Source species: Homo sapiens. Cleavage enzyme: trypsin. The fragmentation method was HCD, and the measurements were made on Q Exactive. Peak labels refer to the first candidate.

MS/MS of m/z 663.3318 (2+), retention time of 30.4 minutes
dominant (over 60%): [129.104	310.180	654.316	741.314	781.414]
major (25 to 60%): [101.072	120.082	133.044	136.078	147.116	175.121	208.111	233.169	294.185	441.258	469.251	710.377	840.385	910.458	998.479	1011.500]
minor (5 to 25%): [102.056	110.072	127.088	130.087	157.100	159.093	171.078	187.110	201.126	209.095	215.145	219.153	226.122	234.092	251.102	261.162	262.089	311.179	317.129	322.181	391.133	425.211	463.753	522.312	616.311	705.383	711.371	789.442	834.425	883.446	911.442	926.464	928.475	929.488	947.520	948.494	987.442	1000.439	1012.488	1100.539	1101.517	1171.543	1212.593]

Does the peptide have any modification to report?
No, nothing to report.

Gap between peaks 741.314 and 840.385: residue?
They sit 99.071 apart, and that matches valine (V) (residue mass 99.068).

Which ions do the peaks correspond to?
147.116 (y1 +K), 310.180 (y2 +Y), 425.211 (y3 +D), 741.314 (y7), 840.385 (y8 +V), 1100.539 (y10 +LF), 226.122 (b2 +QP), 129.104 (y1-H2O), 130.087 (y1-NH3), 208.111 (b2-H2O), 209.095 (b2-NH3), 322.181 (b3-NH3), 469.251 (b4-NH3), 883.446 (b9-H2O), 998.479 (b10-H2O), 101.072 (a1), 187.110 (internal VS), 233.169 (internal LF-CO), 261.162 (internal LF), 120.082 (imm(F)), 136.078 (imm(Y))

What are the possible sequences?
QPLFVSGGDDYK (99%)